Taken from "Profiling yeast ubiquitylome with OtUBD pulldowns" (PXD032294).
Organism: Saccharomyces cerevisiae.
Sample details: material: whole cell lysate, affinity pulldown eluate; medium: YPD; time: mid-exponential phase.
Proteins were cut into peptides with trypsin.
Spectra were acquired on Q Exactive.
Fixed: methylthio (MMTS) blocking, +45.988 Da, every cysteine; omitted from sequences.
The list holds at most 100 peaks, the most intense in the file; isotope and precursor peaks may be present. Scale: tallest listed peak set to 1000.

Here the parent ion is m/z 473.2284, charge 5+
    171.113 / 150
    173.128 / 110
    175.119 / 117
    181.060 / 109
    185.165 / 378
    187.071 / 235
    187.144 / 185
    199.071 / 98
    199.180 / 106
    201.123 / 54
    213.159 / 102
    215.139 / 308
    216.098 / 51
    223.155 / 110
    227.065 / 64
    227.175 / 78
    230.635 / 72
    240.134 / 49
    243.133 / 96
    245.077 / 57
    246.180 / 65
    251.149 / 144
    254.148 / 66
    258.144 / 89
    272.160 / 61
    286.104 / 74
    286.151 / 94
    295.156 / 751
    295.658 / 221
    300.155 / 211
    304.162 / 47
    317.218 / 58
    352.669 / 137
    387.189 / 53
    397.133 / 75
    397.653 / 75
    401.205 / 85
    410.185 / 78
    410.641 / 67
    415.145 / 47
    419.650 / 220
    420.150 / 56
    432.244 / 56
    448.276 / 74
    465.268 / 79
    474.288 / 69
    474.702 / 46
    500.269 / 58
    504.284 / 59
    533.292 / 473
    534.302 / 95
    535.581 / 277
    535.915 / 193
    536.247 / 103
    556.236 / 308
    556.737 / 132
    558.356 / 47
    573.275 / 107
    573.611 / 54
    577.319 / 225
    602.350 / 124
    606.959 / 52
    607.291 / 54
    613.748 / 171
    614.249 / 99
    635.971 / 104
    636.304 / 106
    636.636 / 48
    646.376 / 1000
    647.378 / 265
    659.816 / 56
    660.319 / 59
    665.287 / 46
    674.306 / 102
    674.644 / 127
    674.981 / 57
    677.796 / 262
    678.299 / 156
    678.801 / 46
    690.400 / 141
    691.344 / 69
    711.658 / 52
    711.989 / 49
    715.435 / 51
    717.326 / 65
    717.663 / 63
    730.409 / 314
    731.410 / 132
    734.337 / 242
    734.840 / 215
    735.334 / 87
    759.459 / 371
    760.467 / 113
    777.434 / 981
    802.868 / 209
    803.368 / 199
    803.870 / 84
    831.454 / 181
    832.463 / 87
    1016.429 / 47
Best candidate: VLEDSTIHIKDYEDDERER 99%
Mods: none; Matched intensity: 39%; Bond coverage: 16 of 18; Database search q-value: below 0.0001; Source protein: Squalene epoxidase ERG1 (ERG1, P32476); Protein positions: 126-144; Species: Saccharomyces cerevisiae
Fragment matches: 175.119 [y1] | 185.165 [a2] | 213.159 [b2] | 230.635 [y3(2+)] | 286.151 [y2-18] | 295.156 [y4(2+)] | 295.658 [y4(2+) M+1] | 304.162 [y2] | 352.669 [y5(2+)] | 410.185 [y6(2+)] | 535.581 [y12(3+)] | 535.915 [y12(3+) M+1] | 536.247 [y12(3+) M+2] | 556.236 [y8(2+)] | 556.737 [y8(2+) M+1] | 573.275 [y13(3+)] | 573.611 [y13(3+) M+1] | 606.959 [y14(3+)] | 607.291 [y14(3+) M+1] | 613.748 [y9(2+)] | 614.249 [y9(2+) M+1] | 635.971 [y15(3+)] | 636.304 [y15(3+) M+1] | 636.636 [y15(3+) M+2] | 674.306 [y16(3+)] | 674.644 [y16(3+) M+1] | 674.981 [y16(3+) M+2] | 677.796 [y10(2+)] | 678.299 [y10(2+) M+1] | 678.801 [y10(2+) M+2] | 717.326 [y17(3+)] | 717.663 [y17(3+) M+1] | 734.337 [y11(2+)] | 734.840 [y11(2+) M+1] | 802.868 [y12(2+)] | 803.368 [y12(2+) M+1] | 803.870 [y12(2+) M+2]